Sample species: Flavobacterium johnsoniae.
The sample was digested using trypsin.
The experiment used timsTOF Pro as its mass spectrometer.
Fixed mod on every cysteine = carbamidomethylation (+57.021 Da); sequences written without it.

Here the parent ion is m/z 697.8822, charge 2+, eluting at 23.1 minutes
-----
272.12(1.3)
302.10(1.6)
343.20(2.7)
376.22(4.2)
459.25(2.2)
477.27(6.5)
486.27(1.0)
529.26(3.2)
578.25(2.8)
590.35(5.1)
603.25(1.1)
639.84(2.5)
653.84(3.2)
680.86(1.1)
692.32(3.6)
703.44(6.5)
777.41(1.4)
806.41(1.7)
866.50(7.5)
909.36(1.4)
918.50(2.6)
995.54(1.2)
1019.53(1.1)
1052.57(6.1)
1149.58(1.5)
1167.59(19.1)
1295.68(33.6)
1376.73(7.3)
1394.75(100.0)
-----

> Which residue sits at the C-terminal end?
Lysine (K)

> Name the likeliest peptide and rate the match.
VKDGEYLITGTAK (99%)

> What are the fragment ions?
302.10 int. DGE; 343.20 b3; 376.22 y4; 477.27 y5; 529.26 b5; 590.35 y6; 639.84 y12-NH3++; 692.32 b6; 703.44 y7; 866.50 y8; 918.50 b8; 995.54 y9; 1019.53 b9; 1052.57 y10; 1149.58 y11-H2O; 1167.59 y11; 1295.68 y12; 1394.75 parent

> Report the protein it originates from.
DUF4369 domain-containing protein (SAMN05444388_107100, A0A1M5QN41), residues 20 to 32 (shared; other genes: 1).

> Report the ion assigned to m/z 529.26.
Identity of m/z 529.26: b5 - the first 5 residues (VKDGE), charge 1+.

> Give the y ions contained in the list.
y4, y5, y6, y7, y8, y9, y10, y11 and y12.